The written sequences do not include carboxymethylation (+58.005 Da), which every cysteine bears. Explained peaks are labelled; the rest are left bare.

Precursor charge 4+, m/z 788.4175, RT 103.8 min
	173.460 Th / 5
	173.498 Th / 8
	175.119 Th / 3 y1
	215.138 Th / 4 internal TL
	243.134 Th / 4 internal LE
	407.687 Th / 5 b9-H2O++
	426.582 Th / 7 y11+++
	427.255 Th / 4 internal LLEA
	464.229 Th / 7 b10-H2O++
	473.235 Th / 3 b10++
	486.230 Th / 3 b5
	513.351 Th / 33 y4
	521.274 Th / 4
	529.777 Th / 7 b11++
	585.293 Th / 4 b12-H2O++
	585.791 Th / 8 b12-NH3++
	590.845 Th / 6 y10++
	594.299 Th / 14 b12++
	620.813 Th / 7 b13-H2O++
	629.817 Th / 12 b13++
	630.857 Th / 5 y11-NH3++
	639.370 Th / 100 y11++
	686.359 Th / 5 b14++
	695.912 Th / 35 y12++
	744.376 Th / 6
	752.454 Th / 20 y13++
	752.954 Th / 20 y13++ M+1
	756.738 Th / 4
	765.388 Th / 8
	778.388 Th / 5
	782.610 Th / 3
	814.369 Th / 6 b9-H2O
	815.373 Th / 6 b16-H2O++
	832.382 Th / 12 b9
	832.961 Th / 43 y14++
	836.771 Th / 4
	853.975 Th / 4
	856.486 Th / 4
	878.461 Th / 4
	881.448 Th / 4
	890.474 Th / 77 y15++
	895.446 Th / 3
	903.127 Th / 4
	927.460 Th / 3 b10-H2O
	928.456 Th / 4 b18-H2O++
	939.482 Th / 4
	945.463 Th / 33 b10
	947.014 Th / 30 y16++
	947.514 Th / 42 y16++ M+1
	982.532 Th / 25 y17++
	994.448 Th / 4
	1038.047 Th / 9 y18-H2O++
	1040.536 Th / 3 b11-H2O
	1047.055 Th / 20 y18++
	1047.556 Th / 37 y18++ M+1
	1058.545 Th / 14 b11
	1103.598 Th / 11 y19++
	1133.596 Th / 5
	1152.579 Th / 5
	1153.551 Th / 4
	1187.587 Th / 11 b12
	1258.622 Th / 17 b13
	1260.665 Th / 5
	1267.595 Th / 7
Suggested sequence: KDGNASGTTLLEALDCILPPTRPTDKPLR (99%)
Mods: only the fixed ones; Formula: C135H228N38O46S; Error: +0.6 ppm; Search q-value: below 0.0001; Observed mass: 3149.641 Da; Residues the ladder does not order: K1-A5, S6-T9, P20-D25, K26-L28

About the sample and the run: The analysed material came from Sus scrofa. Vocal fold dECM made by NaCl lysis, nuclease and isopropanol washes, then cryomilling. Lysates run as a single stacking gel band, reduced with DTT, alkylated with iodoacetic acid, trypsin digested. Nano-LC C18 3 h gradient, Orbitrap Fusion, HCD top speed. Recorded for this sample: material: vocal fold; treatment: decellularized. The digest was prepared with trypsin. Instrument = Orbitrap Fusion.